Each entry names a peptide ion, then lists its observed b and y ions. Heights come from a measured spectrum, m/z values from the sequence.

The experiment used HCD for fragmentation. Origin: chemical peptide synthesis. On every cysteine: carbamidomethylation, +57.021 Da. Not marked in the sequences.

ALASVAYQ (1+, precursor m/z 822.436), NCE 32
147.076   84 y1
185.128   86 b2
256.166   70 b3
310.140   100 y2
343.198   55 b4
381.177   16 y3
442.266   44 b5
480.245   14 y4
513.303   29 b6

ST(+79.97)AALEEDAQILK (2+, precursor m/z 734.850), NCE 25
147.113   14 y1
260.197   18 y2
269.053   9 b2
340.090   16 b3
373.281   10 y3
411.128   39 b4
473.248   1 y8^2
501.340   7 y4
524.212   6 b5
529.790   3 y9^2
565.309   2 y10^2
572.377   10 y5
600.827   3 y11^2
653.254   3 b6
687.404   22 y6
782.297   2 b7
816.446   50 y7
945.489   100 y8
1058.573   81 y9
1096.419   2 b10
1129.610   36 y10
1200.647   11 y11
1209.504   4 b11
1322.588   2 b12

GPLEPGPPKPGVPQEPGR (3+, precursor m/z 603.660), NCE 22
155.081   5 b2
268.166   9 b3
329.193   1 y3
342.177   11 y6^2
397.208   39 b4
468.749   2 y9^2
551.282   1 b6
563.816   2 b12^2
629.849   5 y12^2
658.359   3 y13^2
683.347   4 y6
706.886   100 y14^2
771.407   5 y15^2
827.949   3 y16^2
1126.625   2 b12

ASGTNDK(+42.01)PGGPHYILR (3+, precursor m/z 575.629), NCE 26
159.076   17 b2
175.119   3 y1
216.098   3 b3
288.203   3 y2
317.146   6 b4
399.735   2 y6^2
401.287   3 y3
428.245   5 y7^2
456.756   6 y8^2
505.283   100 y9^2
564.350   2 y4
590.335   47 y10^2
647.849   35 y11^2
704.870   55 y12^2
755.394   15 y13^2
775.884   2 b15^2
783.905   39 y14^2
798.462   3 y6
827.421   8 y15^2
855.484   2 y7
912.505   4 y8
1009.558   34 y9

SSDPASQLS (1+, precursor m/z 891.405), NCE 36
106.050   28 y1
175.071   16 b2
219.134   23 y2
290.098   100 b3
347.193   7 y3
387.151   77 b4
434.225   9 y4
458.188   88 b5
545.220   58 b6
602.314   33 y6
673.279   51 b7
786.363   9 b8

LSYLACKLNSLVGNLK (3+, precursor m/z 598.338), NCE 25
147.113   1 y1
201.123   22 b2
260.197   2 y2
364.187   14 b3
431.261   11 y4
477.271   7 b4
530.330   21 y5
532.284   7 b9^2
543.338   5 y10^2
548.308   2 b5
575.800   5 b10^2
623.353   28 y11^2
643.414   6 y6
658.871   100 y12^2
715.413   66 y13^2
730.446   11 y7
796.945   85 y14^2
836.433   5 b7
840.461   55 y15^2
844.489   10 y8
949.518   3 b8
957.573   4 y9
1150.593   2 b10

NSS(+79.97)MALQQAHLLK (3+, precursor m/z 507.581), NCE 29
147.113   84 y1
202.082   36 b2
255.674   11 y4^2
260.197   47 y2
369.081   17 b3
373.281   36 y3
419.251   24 y7^2
475.793   68 y8^2
510.340   73 y4
511.311   96 y9^2
571.158   17 b5
576.832   34 y10^2
581.377   83 y5
709.436   96 y6
837.494   100 y7
950.578   64 y8
1021.615   33 y9

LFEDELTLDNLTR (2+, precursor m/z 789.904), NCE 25
175.119   5 y1
261.160   37 b2
276.167   14 y2
389.251   6 y3
390.202   13 b3
503.294   17 y4
505.229   10 b4
618.321   50 y5
634.272   25 b5
659.828   7 y11^2
731.405   44 y6
733.362   8 y12^2
747.356   19 b6
832.452   100 y7
848.404   9 b7
945.536   44 y8
961.488   3 b8
1074.579   17 y9
1076.515   3 b9
1189.606   32 y10
1303.642   1 b11
1318.649   38 y11
1465.717   1 y12

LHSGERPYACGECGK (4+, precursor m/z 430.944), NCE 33
147.113   24 y1
182.586   3 y3^2
204.134   42 y2
251.150   100 b2
338.182   10 b3
340.677   12 b6^2
355.633   3 y6^2
364.165   79 y3
389.204   14 b7^2
391.182   4 b10^3
470.735   59 b8^2
493.208   16 y4
506.254   38 b9^2
521.210   3 y9^2
550.229   71 y5
586.269   4 b10^2
614.780   3 b11^2
680.347   2 b6
710.260   12 y6
940.464   4 b8

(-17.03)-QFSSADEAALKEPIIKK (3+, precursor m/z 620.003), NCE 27
147.113   11 y1
259.108   15 b2
275.208   8 y2
299.718   4 y5^2
346.140   17 b3
388.292   3 y3
428.287   2 y7^2
433.172   4 b4
484.829   2 y8^2
504.209   2 b5
520.347   4 y9^2
555.866   8 y10^2
598.429   10 y5
677.901   71 y12^2
713.419   100 y13^2
727.471   4 y6
756.935   72 y14^2
792.401   13 b15^2
800.451   46 y15^2
819.316   1 b8
855.566   4 y7
968.650   2 y8